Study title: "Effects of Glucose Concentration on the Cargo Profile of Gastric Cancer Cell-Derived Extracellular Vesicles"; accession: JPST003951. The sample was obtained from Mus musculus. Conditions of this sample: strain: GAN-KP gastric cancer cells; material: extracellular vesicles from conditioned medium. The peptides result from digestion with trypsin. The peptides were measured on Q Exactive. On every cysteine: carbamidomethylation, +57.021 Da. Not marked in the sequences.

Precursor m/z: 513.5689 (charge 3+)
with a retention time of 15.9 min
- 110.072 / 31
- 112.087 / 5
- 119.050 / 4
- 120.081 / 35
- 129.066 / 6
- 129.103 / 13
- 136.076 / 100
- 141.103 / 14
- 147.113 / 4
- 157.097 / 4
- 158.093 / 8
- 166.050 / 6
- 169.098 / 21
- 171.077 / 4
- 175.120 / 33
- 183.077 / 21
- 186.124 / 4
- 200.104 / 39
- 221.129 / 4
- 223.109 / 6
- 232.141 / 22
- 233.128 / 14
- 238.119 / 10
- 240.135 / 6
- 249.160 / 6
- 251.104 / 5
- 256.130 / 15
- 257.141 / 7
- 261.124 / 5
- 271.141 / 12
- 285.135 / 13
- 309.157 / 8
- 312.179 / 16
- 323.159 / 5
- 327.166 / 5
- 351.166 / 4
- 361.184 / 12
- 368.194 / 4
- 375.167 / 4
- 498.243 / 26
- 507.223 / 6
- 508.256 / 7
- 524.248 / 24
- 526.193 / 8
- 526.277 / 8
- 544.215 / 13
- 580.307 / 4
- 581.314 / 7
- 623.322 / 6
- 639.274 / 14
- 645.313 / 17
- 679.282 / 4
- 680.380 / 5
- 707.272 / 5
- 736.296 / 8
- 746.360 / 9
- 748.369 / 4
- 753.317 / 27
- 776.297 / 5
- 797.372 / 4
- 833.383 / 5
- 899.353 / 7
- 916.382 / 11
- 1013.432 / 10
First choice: AQAPASPYNDYEGR 99%
Monoisotopic mass: 1537.6797 Da
Precursor mass error: +3.3 ppm
Bonds covered: 11 of 13
Species: Mus musculus
Peaks accounted for:
112.087	imm(R-NH3)
136.076	imm(Y)
141.103	internal AP-CO
158.093	y_1-NH3
169.098	internal AP
175.120	y_1
183.077	b_2-NH3
200.104	b_2
232.141	y_2
233.128	internal PY-CO
238.119	internal PAS-H2O
240.135	internal APA
256.130	internal PAS
261.124	internal PY
271.141	b_3
327.166	internal APAS
351.166	b_4-NH3
361.184	y_3
368.194	b_4
375.167	internal PYN
507.223	y_8++
508.256	b_6-H2O
524.248	y_4
623.322	b_7
639.274	y_5
736.296	y_6-NH3
753.317	y_6
899.353	y_7-NH3
916.382	y_7
1013.432	y_8